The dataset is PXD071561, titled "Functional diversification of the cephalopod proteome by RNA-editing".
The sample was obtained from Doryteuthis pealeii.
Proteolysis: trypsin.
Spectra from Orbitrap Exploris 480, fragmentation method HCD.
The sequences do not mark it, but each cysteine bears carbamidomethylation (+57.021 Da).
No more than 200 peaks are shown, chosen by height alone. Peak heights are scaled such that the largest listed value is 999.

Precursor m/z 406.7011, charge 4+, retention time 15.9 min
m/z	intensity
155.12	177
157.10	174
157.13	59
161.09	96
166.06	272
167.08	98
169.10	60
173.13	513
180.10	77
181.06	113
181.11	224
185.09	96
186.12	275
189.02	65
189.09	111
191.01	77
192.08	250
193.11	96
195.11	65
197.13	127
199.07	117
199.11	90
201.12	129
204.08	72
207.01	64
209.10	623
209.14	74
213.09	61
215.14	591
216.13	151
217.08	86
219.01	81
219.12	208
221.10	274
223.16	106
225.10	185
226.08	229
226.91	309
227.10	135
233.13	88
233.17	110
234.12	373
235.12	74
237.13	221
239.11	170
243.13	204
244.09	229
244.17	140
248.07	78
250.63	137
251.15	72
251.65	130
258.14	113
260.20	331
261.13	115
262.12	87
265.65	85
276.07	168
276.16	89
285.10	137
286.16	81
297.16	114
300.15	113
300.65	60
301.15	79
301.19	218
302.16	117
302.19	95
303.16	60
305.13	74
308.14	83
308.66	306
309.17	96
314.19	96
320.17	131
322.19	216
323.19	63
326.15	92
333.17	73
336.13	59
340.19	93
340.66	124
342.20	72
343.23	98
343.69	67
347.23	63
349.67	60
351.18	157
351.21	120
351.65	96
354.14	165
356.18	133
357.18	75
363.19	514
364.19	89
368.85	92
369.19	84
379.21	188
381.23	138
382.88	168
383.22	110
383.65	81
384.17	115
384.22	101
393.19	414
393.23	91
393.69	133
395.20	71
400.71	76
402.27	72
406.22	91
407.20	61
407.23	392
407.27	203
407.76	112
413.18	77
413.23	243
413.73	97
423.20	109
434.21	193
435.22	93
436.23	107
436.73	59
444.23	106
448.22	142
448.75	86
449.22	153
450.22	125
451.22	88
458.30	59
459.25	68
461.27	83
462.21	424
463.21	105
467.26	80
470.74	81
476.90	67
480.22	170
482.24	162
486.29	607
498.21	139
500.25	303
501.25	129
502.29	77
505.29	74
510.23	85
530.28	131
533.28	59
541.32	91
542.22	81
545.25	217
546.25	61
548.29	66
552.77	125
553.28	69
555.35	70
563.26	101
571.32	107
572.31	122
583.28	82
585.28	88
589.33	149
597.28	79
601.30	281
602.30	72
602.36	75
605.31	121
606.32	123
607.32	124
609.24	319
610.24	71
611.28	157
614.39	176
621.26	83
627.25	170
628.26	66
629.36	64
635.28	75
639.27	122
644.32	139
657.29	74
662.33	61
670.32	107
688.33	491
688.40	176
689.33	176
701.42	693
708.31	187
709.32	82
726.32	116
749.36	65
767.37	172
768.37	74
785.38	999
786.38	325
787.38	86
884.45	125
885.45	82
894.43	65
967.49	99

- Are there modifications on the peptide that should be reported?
  Yes, this peptide has oxidation on M6.

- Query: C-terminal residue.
  That is lysine (K).

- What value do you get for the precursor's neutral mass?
  Subtract 1.00728 from the m/z and multiply the result by 4: 1622.775 Da.

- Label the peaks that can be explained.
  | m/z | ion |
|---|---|
| 276.16 | y2 |
| 363.19 | y3 |
| 500.25 | y4 |
| 250.63 | y4²⁺ |
| 601.30 | y5 |
| 688.33 | y6 |
| 785.38 | y7 |
| 393.19 | y7²⁺ |
| 884.45 | y8 |
| 243.13 | b2 |
| 297.16 | b5²⁺ |
| 258.14 | y2-H2O |
| 482.24 | y4-H2O |
| 583.28 | y5-H2O |
| 670.32 | y6-H2O |
| 767.37 | y7-H2O |
| 434.21 | y8-NH3²⁺ |
| 967.49 | y9-CH4SO |
| 215.14 | a2 |
| 308.14 | STH-H2O internal |
| 326.15 | STH internal |
| 336.13 | HSE-H2O internal |
| 351.18 | NVH internal |
| 354.14 | HSE internal |
| 384.17 | VHM(+15.99) internal |
| 413.18 | STHS internal |
| 423.20 | PSTH internal |
| 480.22 | ENVH internal |
| 498.21 | NVHM(+15.99) internal |
| 510.23 | PSTHS internal |
| 364.19 | y3 13C |
| 393.69 | y7²⁺ 13C |
| 501.25 | y4 13C |
| 602.30 | y5 13C |
| 689.33 | y6 13C |
| 768.37 | y7-H2O 13C |
| 786.38 | y7 13C |
| 787.38 | y7 13C2 |
| 885.45 | y8 13C |

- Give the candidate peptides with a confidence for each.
  LENVHM(+15.99)VPSTHSEK (confidence 0.99)